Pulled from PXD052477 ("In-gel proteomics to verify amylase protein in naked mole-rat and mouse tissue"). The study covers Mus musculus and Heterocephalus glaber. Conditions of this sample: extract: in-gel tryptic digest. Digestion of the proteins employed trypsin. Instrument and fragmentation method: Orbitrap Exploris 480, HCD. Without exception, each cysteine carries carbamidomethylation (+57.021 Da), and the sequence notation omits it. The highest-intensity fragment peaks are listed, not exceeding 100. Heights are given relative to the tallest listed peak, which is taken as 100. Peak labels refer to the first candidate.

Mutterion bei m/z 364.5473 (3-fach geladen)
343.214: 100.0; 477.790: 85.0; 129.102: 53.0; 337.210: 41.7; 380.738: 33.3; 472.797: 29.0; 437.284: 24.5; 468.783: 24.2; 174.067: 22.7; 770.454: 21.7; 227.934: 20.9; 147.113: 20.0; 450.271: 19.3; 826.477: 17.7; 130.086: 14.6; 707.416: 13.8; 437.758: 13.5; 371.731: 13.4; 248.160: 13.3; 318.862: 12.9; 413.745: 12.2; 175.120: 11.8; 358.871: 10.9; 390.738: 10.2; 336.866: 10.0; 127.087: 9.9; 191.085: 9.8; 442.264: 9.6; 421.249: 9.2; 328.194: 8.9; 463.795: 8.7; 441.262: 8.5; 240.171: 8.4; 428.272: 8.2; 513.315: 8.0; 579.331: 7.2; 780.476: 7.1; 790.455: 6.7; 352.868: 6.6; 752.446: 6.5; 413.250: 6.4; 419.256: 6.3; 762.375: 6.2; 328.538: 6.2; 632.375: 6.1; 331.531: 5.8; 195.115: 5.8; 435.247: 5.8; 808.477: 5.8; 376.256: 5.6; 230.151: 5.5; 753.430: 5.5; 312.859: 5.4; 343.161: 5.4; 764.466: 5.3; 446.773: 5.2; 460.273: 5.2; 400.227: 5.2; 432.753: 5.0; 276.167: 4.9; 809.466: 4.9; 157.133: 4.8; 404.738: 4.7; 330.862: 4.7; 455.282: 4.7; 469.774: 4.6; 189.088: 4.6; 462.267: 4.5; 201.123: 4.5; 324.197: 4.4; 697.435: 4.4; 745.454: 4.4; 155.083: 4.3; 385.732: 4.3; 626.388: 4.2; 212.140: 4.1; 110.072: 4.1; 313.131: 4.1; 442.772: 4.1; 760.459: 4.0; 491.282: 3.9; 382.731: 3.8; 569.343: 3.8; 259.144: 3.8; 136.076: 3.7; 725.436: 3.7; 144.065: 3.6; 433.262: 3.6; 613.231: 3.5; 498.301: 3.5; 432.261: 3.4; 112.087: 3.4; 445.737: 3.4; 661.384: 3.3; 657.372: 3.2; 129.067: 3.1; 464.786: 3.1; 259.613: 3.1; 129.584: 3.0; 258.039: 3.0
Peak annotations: 147.113: y1 +K; 248.160: y2 +T; 376.256: y3 +K; 491.282: y4 +D; 324.197: y5(2+) +R; 760.459: y6 +I; 380.738: y6(2+); 437.284: y7(2+) +L; 472.797: y8(2+) +A; 129.102: y1-H2O; 130.086: y1-NH3; 230.151: y2-H2O; 371.731: y6-H2O(2+); 428.272: y7-H2O(2+); 463.795: y8-H2O(2+); 155.083: b2-CH4SO; 780.476: b7-CH4SO; 191.085: a2; 343.214: parent-CH4SO(3+); 358.871: parent-NH3(3+); 498.301: int LIRD; 513.315: int IRDK; 112.087: imm. R-NH3
First choice: M[+15.9949]ALIRDKTK [0.99]
Modified residues: oxidation on M1
Monoisotopic mass: 1090.6169 Da
Mass error: +2.9 ppm
Source protein: Glutathione S-transferase (LOC101714852, G5BC72)